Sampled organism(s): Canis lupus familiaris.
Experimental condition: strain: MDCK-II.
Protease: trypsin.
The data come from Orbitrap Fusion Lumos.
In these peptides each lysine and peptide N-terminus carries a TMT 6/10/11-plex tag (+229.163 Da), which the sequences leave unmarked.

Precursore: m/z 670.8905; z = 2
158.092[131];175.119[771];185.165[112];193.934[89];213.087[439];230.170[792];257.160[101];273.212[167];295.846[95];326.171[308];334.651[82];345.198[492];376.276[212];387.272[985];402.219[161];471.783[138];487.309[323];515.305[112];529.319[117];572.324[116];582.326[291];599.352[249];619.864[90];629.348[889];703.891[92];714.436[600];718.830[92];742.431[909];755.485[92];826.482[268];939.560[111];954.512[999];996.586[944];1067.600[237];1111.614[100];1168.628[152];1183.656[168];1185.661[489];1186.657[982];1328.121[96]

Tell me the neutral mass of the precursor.
M = (m/z − 1.00728) × 2 = 1339.766 Da.

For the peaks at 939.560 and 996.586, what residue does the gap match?
The difference is 57.026, which corresponds to glycine (G), residue mass 57.021.

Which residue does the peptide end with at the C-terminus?
R (arginine).

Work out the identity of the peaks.
158.092 y1-NH3 | 175.119 y1 | 213.087 int PD | 230.170 cleaved tag | 257.160 y2-NH3 | 326.171 int LPD | 345.198 b1 | 387.272 y3 | 402.219 b2 | 487.309 a3 | 515.305 b3 | 572.324 b4 | 582.326 y5-NH3 | 599.352 y5 | 629.348 b5 | 714.436 a6 | 742.431 b6 | 826.482 y8 | 939.560 y9 | 954.512 b8 | 996.586 y10 | 1067.600 b9

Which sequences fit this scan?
{"DGLGGLPDLVR": 0.99}

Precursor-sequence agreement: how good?
The theoretical value, m/z 670.8904, yields a relative error of +0.1 ppm.